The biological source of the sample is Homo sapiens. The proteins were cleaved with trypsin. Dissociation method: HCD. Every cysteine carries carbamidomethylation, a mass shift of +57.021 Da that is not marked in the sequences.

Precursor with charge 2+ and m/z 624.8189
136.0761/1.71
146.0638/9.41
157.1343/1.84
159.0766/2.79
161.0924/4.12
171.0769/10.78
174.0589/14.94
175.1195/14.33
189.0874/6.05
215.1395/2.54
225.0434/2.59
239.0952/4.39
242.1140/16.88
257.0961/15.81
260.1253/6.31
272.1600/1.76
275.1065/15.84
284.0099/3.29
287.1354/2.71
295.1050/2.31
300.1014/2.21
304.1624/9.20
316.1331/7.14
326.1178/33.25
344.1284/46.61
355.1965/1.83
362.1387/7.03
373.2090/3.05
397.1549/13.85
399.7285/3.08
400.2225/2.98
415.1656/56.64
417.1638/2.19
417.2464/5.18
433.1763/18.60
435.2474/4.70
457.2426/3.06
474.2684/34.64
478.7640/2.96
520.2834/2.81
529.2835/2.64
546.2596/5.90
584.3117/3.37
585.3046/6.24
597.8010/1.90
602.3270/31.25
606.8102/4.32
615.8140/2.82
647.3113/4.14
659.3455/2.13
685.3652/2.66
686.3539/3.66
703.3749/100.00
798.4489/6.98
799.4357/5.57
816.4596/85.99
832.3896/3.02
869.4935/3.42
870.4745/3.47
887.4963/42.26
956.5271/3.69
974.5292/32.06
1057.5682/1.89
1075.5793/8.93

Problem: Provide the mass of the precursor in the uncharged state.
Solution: With 1.00728 as the proton mass, (m/z − 1.00728) × 2 = 1247.623 Da.

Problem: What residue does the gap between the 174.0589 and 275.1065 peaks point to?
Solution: A residue mass of 101.0477, that of threonine (T), matches the observed gap of 101.0476.

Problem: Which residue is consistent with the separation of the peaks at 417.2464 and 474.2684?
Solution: The distance between the peaks is 57.0220, which fits the residue mass of glycine (G), 57.0215.

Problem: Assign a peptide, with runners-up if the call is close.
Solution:
- [Acetyl]-MTSALTQGLER 0.99

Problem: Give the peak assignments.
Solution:
m/z 146.0638: a1
m/z 159.0766: internal SA
m/z 161.0924: internal TS-CO
m/z 171.0769: internal TS-H2O
m/z 174.0589: b1
m/z 175.1195: y1
m/z 189.0874: internal TS
m/z 215.1395: internal LT
m/z 242.1140: internal TSA-H2O
m/z 257.0961: b2-H2O
m/z 260.1253: internal TSA
m/z 272.1600: internal SAL
m/z 275.1065: b2
m/z 287.1354: y2-NH3
m/z 304.1624: y2
m/z 344.1284: b3-H2O
m/z 362.1387: b3
m/z 373.2090: internal TSAL
m/z 399.7285: y7-H2O^2
m/z 400.2225: y3-NH3
m/z 415.1656: b4-H2O
m/z 417.2464: y3
m/z 433.1763: b4
m/z 435.2474: y8-H2O^2
m/z 457.2426: y4-NH3
m/z 474.2684: y4
m/z 478.7640: y9-H2O^2
m/z 529.2835: y10-H2O^2
m/z 546.2596: b5
m/z 584.3117: y5-H2O
m/z 585.3046: y5-NH3
m/z 602.3270: y5
m/z 615.8140: precursor-H2O^2
m/z 647.3113: b6
m/z 685.3652: y6-H2O
m/z 686.3539: y6-NH3
m/z 703.3749: y6
m/z 798.4489: y7-H2O
m/z 799.4357: y7-NH3
m/z 816.4596: y7
m/z 832.3896: b8
m/z 869.4935: y8-H2O
m/z 870.4745: y8-NH3
m/z 887.4963: y8
m/z 956.5271: y9-H2O
m/z 974.5292: y9
m/z 1057.5682: y10-H2O
m/z 1075.5793: y10

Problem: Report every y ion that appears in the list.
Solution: y1, y2, y3, y4, y5, y6, y7, y8, y9 and y10.

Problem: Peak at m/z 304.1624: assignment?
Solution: m/z 304.1624 is y2: the last 2 residues (ER), charge 1+.

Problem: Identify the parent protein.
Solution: Ragulator complex protein LAMTOR4 (LAMTOR4, Q0VGL1), residues 1 to 11.